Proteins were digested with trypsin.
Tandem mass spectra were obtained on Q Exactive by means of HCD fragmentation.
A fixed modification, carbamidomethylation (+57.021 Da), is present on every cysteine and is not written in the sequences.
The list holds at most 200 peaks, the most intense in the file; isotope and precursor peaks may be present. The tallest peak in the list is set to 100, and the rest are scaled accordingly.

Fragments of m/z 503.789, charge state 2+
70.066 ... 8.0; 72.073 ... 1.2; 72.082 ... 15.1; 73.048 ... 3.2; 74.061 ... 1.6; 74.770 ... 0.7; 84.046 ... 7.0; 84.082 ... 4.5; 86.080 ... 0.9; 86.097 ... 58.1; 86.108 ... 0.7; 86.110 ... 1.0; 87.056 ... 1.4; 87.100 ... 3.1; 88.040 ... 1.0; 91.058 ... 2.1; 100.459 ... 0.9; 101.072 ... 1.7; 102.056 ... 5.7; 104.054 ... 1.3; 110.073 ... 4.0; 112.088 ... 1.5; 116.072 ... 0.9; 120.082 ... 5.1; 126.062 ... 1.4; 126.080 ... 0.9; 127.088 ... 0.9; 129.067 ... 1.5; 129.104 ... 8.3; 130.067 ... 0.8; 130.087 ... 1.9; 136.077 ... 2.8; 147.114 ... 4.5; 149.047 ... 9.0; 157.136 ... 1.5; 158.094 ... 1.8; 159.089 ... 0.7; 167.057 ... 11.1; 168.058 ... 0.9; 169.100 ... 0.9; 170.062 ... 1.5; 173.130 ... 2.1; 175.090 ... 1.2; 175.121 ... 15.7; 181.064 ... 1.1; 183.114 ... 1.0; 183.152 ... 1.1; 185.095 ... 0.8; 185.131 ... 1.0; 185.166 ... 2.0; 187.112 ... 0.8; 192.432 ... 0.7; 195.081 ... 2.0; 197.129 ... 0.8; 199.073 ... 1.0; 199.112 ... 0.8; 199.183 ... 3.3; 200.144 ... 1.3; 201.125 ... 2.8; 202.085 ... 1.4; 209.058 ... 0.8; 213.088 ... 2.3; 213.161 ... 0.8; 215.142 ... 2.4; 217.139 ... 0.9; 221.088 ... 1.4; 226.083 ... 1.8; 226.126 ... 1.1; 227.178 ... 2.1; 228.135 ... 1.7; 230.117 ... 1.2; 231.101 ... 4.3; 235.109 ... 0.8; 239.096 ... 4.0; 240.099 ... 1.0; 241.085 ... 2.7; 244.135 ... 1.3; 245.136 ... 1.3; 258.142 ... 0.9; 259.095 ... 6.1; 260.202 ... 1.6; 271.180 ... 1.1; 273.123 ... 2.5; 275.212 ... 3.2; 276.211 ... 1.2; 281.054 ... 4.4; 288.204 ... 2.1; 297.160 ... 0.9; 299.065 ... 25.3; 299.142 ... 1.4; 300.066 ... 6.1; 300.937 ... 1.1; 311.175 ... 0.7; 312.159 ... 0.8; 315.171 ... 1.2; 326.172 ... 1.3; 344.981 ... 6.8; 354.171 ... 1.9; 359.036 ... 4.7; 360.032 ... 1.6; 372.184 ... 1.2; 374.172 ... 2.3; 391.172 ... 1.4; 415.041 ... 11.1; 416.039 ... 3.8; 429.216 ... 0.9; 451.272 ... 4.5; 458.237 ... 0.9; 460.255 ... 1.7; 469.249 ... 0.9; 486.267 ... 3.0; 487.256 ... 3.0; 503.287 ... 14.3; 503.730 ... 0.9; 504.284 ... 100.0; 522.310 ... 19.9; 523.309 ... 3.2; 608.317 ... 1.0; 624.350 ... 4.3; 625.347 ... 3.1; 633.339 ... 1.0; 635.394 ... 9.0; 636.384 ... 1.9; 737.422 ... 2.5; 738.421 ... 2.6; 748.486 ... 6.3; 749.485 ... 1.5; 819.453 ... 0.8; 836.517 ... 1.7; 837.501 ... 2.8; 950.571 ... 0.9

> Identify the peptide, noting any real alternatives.
* EELIAYLR (99%)

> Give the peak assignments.
immonium E-H2O at 84.05; immonium L/I at 86.10; a1 at 102.06; immonium R-NH3 at 112.09; immonium Y at 136.08; y1-NH3 at 158.09; y1 at 175.12; a2 at 231.10; b2-H2O at 241.09; b2 at 259.10; y2-NH3 at 271.18; y2 at 288.20; b3-H2O at 354.17; b3 at 372.18; y3 at 451.27; y4 at 522.31; y4 isotope at 523.31; y5 at 635.39; y6 at 748.49; y6 isotope at 749.49